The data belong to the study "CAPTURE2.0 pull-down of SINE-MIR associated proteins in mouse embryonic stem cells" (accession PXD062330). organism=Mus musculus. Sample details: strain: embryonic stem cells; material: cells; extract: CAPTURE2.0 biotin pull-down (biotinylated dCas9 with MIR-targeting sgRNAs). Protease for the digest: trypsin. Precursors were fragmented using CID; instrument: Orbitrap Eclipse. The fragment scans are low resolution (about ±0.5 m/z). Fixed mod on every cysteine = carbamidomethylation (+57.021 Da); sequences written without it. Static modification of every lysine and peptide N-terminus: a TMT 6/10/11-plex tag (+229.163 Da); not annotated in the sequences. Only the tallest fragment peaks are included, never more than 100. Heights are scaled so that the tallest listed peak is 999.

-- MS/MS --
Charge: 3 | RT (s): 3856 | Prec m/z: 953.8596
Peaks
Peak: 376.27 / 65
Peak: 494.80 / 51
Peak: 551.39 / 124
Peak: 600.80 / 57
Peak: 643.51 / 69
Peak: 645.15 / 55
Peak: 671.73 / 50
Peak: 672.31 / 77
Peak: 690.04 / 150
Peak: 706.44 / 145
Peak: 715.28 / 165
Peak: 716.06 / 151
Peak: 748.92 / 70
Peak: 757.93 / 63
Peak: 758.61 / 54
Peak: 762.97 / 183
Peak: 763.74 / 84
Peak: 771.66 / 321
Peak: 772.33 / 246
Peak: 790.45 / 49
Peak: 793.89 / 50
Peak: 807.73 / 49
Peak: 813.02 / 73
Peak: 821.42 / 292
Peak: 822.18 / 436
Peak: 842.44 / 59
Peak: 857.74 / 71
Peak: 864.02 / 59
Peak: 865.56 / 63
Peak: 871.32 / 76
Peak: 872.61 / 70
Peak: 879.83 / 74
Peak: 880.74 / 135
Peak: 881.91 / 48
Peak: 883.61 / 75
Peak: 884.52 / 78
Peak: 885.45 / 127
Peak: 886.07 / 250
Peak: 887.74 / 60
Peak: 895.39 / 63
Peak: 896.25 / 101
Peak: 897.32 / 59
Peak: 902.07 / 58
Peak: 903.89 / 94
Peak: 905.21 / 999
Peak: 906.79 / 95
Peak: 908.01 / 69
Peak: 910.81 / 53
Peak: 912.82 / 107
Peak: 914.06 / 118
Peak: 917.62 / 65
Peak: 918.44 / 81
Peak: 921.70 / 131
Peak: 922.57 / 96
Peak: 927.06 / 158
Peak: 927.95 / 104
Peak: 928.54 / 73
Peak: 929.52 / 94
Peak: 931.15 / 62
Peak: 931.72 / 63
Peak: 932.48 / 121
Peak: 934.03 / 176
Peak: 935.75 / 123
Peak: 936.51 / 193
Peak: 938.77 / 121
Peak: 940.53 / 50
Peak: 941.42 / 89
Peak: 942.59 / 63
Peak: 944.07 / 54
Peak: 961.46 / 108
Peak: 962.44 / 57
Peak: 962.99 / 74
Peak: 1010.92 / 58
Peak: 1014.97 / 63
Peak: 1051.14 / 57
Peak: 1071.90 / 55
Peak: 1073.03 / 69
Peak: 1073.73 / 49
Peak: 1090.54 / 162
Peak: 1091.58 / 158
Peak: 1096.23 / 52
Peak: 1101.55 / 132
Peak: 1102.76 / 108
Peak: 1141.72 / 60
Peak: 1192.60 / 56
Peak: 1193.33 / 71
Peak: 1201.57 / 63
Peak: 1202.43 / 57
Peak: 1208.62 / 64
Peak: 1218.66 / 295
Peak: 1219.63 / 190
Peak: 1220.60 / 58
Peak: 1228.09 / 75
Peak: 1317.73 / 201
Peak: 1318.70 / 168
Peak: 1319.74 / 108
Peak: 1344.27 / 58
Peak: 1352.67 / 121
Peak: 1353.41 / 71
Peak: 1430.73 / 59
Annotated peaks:
- 961.46: y8
- 1090.54: y9 +E
- 1218.66: y10 +Q
- 1317.73: y11 +V
- 1430.73: y12 +L
- 1101.55: b6
- 551.39: b6^2+
- 771.66: b11^2+
- 821.42: b12^2+ +V
- 885.45: b13^2+ +Q
- 762.97: b11-18^2+
- 962.44: y8 isotope
- 1219.63: y10 isotope
- 1318.70: y11 isotope
Candidate: KSLAENPSGSLVQEPFQLATER (99%)
Explained intensity: 22%; Protein: Targeting protein for Xklp2 (Tpx2, A2APB8); Neutral mass: 2858.557 Da; Order not fixed by the main ion series: K1-N6, P7-S10, P15-R22